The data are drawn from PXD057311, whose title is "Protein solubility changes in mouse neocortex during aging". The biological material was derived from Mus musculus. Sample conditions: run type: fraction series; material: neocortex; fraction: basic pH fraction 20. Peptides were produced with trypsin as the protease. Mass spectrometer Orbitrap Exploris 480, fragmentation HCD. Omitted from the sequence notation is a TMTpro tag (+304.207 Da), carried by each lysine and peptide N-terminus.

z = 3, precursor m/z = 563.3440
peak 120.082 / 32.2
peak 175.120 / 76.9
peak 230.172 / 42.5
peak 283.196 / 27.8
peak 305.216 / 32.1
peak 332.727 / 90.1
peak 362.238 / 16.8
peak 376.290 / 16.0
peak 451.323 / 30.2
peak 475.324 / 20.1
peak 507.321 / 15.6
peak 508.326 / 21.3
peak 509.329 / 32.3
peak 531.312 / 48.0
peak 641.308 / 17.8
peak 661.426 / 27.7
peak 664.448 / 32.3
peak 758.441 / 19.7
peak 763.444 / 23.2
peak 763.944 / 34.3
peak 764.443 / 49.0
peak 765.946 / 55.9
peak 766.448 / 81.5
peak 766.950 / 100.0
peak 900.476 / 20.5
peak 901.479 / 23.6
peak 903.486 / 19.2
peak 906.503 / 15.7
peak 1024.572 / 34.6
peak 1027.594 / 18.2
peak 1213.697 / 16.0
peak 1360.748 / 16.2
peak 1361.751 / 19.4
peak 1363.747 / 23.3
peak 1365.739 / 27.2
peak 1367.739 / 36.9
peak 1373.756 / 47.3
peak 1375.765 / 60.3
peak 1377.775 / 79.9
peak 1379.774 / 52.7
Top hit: GLSVTFDGKR - 98%
PTMs: only the fixed ones
Chemical formula: C63[13C]14H128N16[15N]4O21
Precursor mass error: +11.1 ppm
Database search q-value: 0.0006
From protein: Actin-histidine N-methyltransferase (Setd3, Q91WC0)
Residues: 66-75
Measured neutral mass: 1687.010 Da
Order not shown by the fragments: S3-V4, T5-D7, G8-K9
Fragment ions:
120.082 immonium F
175.120 y1
305.216 tag ion
332.727 y3^2
362.238 b1
475.324 b2
661.426 b4
664.448 y3
1024.572 b7
1027.594 y6
1213.697 y8